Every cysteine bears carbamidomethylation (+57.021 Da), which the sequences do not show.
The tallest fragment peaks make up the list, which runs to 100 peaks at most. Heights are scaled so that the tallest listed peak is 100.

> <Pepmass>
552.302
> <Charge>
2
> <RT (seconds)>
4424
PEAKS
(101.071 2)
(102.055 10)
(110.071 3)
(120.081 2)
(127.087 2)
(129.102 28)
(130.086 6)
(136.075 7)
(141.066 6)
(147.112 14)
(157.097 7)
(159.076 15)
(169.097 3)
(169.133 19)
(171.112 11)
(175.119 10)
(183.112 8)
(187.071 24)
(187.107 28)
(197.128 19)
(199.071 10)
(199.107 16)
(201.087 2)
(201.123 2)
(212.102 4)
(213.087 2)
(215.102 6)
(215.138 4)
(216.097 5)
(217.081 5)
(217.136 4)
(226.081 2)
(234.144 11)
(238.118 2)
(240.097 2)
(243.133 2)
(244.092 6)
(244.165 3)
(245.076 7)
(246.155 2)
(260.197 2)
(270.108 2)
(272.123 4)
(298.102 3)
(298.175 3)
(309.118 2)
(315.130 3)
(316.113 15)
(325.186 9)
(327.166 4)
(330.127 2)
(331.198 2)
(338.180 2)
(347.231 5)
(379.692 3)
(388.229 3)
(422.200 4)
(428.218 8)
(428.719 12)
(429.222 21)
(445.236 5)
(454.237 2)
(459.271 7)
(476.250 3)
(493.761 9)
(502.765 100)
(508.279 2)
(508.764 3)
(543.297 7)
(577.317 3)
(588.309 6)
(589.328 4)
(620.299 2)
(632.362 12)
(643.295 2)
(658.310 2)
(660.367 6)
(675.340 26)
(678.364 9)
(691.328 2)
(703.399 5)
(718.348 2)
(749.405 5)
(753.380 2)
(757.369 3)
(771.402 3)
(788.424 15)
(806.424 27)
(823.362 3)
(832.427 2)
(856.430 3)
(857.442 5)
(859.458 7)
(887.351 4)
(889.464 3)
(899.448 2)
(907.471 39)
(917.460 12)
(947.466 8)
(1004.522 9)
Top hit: VPTGATTEISK (0.99)
PTMs: none
Molecular formula: C47H82N12O18
Theoretical neutral mass: 1102.5870 Da
Explained intensity: 42%
Source protein: Mucin-16 (MUC16, Q8WXI7)
Position in protein: 7855-7865
Order taken from the database: T7-E8
Explained peaks: [(147.112, "y1"), (234.144, "y2"), (347.231, "y3"), (577.317, "y5"), (678.364, "y6"), (749.405, "y7"), (806.424, "y8"), (907.471, "y9"), (454.237, "y9 2+"), (1004.522, "y10"), (502.765, "y10 2+"), (197.128, "b2"), (298.175, "b3"), (757.369, "b8"), (129.102, "y1-H2O"), (130.086, "y1-NH3"), (889.464, "y9-H2O"), (445.236, "y9-H2O 2+"), (493.761, "y10-H2O 2+"), (169.133, "a2"), (543.297, "precursor-H2O 2+"), (327.166, "internal PTGA"), (102.055, "imm(E)")]

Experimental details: In terms of species, the sample is from Homo sapiens. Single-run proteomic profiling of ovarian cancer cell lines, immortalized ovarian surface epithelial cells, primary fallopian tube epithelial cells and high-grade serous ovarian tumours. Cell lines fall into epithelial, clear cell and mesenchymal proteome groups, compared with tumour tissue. Sample details: material: primary fallopian tube epithelial cells. The peptides result from digestion with trypsin. Tandem mass spectra were obtained by HCD.